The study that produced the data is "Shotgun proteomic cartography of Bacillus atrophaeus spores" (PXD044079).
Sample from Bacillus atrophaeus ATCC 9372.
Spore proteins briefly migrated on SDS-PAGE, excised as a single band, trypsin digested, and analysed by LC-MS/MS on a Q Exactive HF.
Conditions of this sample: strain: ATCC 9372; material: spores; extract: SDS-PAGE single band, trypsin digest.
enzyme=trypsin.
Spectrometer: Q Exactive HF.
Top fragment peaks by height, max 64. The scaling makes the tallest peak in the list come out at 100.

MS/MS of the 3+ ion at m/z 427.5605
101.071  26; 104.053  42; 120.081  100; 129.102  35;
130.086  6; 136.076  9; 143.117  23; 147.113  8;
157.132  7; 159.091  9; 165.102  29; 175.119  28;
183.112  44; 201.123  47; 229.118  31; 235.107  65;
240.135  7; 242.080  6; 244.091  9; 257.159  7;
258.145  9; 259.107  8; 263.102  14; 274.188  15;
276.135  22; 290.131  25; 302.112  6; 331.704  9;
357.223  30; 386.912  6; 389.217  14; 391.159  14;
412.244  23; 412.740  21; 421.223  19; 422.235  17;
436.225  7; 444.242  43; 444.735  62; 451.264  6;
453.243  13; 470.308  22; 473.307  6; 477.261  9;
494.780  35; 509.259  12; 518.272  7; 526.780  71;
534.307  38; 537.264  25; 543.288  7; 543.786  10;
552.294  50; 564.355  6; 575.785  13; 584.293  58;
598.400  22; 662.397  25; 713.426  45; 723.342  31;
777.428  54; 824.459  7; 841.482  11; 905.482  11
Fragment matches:
y1 +R	175.119
y2 +V	274.188
y3 +M[Oxidation]	421.223
y4 +L	534.307
y5 +K	662.397
y5^2	331.704
y6 +D	777.428
y6^2	389.217
y7 +Q	905.482
y7^2	453.243
y8^2 +F	526.780
y9^2 +D	584.293
b2 +LD	229.118
y2-NH3	257.159
y3-CH4SO	357.223
y4-CH4SO	470.308
y5-CH4SO	598.400
y6-CH4SO	713.426
y7-CH4SO	841.482
y7-H2O^2	444.242
y7-NH3^2	444.735
y8-CH4SO^2	494.780
y8-NH3^2	518.272
y9-CH4SO^2	552.294
y9-NH3^2	575.785
a2	201.123
int DF-CO	235.107
int QD	244.091
int DF	263.102
int FQ	276.135
int DFQ	391.159
immonium Q	101.071
immonium M	104.053
immonium F	120.081
First choice: LDFQDKLM[Oxidation]VR
P(correct): 99%
Alternative assignments: nothing close
Modifications: oxidation on M8 | Theoretical neutral mass: 1279.6595 Da | Precursor error: +0.2 ppm | Protein's organism: Bacillus atrophaeus